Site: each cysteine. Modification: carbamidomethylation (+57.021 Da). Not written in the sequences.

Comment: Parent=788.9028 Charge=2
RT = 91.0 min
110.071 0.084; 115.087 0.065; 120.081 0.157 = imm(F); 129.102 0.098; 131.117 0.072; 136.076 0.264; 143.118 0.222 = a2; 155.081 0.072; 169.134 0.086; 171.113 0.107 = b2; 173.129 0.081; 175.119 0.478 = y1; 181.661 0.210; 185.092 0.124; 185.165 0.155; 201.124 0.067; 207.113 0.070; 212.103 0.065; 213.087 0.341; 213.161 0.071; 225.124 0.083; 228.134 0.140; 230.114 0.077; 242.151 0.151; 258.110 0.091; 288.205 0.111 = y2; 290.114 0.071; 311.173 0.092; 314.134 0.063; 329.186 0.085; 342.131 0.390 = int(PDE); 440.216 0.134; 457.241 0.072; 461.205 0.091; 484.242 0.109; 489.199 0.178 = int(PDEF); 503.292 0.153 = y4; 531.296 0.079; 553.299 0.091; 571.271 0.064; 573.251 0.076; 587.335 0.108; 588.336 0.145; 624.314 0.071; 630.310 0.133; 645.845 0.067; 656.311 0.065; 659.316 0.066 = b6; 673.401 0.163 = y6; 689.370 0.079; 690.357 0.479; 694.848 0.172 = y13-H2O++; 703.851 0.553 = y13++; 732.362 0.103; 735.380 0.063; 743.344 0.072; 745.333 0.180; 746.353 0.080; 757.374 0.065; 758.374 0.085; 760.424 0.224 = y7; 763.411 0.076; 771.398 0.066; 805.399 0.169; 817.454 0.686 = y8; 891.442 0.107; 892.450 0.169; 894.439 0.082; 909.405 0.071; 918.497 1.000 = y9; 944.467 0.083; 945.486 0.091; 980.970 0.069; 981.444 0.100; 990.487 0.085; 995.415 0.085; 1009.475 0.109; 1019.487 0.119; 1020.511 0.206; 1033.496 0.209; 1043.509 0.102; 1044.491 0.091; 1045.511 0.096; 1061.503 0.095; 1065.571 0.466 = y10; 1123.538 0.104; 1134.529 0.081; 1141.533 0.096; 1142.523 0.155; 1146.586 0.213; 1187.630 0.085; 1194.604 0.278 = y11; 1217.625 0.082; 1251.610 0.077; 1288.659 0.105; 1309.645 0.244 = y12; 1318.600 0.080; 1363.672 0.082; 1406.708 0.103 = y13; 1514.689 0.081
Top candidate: GLPDEFTGSGLTNLR [secure]
Chemical formula: C68H109N19O24 | Calculated mass: 1575.7893 Da | Cleavages seen: 11 of 14 | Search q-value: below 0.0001 | Protein match: Oxygen sensor histidine kinase response regulator DevS/DosS (devS, P9WGK3) | Organism: Mycobacterium tuberculosis | Neutral mass: 1575.791 Da | Order taken from the database: G1-L2, G10-L11, T12-N13

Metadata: The sample under study is from Mycobacterium tuberculosis H37Rv. The proteins had been digested by trypsin. Acquisition was done on Orbitrap Eclipse.